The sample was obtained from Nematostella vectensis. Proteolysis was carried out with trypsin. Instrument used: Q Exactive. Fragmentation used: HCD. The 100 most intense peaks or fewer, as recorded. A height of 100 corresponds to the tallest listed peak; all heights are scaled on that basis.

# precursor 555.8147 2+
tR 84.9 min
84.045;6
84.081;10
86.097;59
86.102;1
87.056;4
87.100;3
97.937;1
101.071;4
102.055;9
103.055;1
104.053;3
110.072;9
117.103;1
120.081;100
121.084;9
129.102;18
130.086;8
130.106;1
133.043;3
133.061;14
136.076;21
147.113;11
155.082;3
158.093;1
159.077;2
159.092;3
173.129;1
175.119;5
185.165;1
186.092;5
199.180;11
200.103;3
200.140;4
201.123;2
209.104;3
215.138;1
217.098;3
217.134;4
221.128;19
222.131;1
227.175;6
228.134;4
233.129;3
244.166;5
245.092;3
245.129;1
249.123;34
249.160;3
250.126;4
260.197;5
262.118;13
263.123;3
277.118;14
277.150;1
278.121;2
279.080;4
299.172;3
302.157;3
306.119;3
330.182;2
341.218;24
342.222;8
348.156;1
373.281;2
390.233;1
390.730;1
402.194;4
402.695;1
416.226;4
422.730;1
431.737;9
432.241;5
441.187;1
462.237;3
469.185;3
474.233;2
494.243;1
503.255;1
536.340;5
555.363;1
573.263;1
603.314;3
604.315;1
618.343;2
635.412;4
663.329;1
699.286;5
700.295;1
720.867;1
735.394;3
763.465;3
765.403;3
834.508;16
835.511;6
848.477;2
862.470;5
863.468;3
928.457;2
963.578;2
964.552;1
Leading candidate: FEAQVYILK - 99%
Formula: C54H83N11O14 | Intensity explained: 61% | Cleavages seen: 7 of 8 | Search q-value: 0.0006 | Residues whose order the peaks leave open: F1-E2
Interpreted peaks:
mz,ion
120.081,F immonium
86.097,L/I immonium
249.123,a2
136.076,Y immonium
129.102,y1-H2O
834.508,y7
277.118,b2
199.180,int IL-CO
147.113,y1
84.081,K-NH3 immonium
102.055,E immonium
121.084,F immonium iso1
130.086,y1-NH3
835.511,y7 iso1
84.045,E-H2O immonium
227.175,int IL
536.340,y4
260.197,y2
101.071,Q immonium
635.412,y5
228.134,int QV
250.126,a2 iso1
200.140,int QV-CO
462.237,int AQVY
200.103,int AQ
299.172,int AQV
763.465,y6
87.100,L/I immonium iso1
373.281,y3
278.121,b2 iso1
348.156,b3
130.106,y1-H2O iso1